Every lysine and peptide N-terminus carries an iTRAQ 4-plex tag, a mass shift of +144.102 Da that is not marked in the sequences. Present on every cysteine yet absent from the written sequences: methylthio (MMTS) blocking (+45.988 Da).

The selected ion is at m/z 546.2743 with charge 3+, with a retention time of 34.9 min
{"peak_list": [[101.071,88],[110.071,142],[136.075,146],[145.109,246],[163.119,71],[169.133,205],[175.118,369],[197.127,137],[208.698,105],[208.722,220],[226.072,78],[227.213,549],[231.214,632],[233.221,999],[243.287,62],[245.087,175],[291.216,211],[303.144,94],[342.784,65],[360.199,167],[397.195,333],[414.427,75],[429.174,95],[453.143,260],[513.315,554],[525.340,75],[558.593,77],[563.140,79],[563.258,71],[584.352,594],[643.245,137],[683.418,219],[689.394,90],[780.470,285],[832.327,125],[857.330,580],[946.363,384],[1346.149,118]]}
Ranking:
#1 HDPCVDPVAPLQR	99%
Elemental formula: C67[13C]3H113N20[15N]O20S2 | Monoisotopic mass: 1635.7983 Da | Bonds covered: 7 of 12 | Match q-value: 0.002 | Observed mass: 1635.801 Da | Cleavage: one end was not made by the enzyme | Residues whose order the peaks leave open: H1-D2, P3-C4, V5-D6, P10-Q12
Peak assignments: 101.071 Imm-Q, 110.071 Imm-H, 145.109 tag ion, 175.118 y1, 397.195 b2, 429.174 b6 2+, 513.315 y4, 584.352 y5, 643.245 b4, 683.418 y6, 780.470 y7, 857.330 b6

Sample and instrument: Species in the dataset: Triticum aestivum and Triticum turgidum subsp. durum. Sample details: material: wholemeal flour (grain); extract: total extractable protein (50% 1-propanol, Tris-HCl, DTT), tryptic peptides; itraq mix: control cultivar (114, 116) and ATI-silenced line (115, 117). The sample was digested using trypsin. The instrument used was Q Exactive HF.